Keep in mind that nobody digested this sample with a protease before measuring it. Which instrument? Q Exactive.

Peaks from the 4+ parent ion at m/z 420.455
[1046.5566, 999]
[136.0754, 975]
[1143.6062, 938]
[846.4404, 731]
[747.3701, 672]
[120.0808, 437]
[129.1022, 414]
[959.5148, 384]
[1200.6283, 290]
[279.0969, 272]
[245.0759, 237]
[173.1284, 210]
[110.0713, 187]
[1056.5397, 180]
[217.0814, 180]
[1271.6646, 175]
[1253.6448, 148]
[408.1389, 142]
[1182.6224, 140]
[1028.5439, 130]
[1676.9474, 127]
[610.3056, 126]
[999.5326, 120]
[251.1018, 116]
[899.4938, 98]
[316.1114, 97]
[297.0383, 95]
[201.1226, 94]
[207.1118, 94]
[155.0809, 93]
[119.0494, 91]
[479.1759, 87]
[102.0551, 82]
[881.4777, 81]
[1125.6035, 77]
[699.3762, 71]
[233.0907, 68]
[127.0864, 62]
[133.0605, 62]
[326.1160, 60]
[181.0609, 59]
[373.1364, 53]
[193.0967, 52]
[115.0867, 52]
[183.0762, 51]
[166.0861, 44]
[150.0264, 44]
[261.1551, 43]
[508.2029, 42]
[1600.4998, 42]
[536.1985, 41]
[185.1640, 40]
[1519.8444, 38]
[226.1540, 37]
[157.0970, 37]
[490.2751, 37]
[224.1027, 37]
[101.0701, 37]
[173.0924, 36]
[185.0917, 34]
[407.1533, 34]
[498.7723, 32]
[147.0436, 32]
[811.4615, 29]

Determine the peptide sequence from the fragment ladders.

In neutral form, the 4+ precursor at m/z 420.455 has a mass of 1677.791 Da.

Reading the y ions from the C-terminus, with water plus a proton (19.018) as the start:
y1 166.0861: +147.0683 = F
y2 326.1160: +160.0299 = C(+57.02)
y4 610.3056: +284.1896 = a gap that could be K + R
y5 747.3701: +137.0645 = H
y6 846.4404: +99.0703 = V
y7 959.5148: +113.0744 = L/I
y8 1046.5566: +87.0418 = S
y9 1143.6062: +97.0496 = P
y10 1200.6283: +57.0221 = G
y11 1271.6646: +71.0363 = A
From the final y ion to the whole peptide (MH+): 407.13 = unidentified residues

b series read N-terminus first; origin at a proton (1.007):
b2 279.0969: +278.0896 = a gap that could be D + Y, or F + M, or M + M(+15.99)
b3 408.1389: +129.0420 = E
b4 479.1759: +71.0370 = A
b5 536.1985: +57.0226 = G

Combined: <gap 278.0896>EAGPSLVH<gap 284.1896>C[+57.0215]F. These steps give only the mass of each gap. Read L as L or I.

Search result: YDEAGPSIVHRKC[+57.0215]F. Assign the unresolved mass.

278.0896: YD, 278.090 by calculation
284.1896: RK, 284.196 by calculation
Its calculated mass is 1677.793 Da, and the precursor gives 1677.791.

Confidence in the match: 0.99
Identified fragments: y8 = 1046.5566 | Y immonium = 136.0754 | y9 = 1143.6062 | y6 = 846.4404 | y5 = 747.3701 | F immonium = 120.0808 | y7 = 959.5148 | y10 = 1200.6283 | b2 = 279.0969 | internal DE = 245.0759 | internal SI-CO = 173.1284 | H immonium = 110.0713 | internal DE-CO = 217.0814 | y11 = 1271.6646 | y11-H2O = 1253.6448 | b3 = 408.1389 | y10-H2O = 1182.6224 | y8-H2O = 1028.5439 | y4 = 610.3056 | a2 = 251.1018 | internal DEA = 316.1114 | internal SI = 201.1226 | internal GP = 155.0809 | b4 = 479.1759 | E immonium = 102.0551 | y9-H2O = 1125.6035 | internal GP-CO = 127.0864 | y2 = 326.1160 | internal DEAG = 373.1364 | y1 = 166.0861 | a5 = 508.2029 | b5 = 536.1985 | internal PS-CO = 157.0970 | internal PS = 185.0917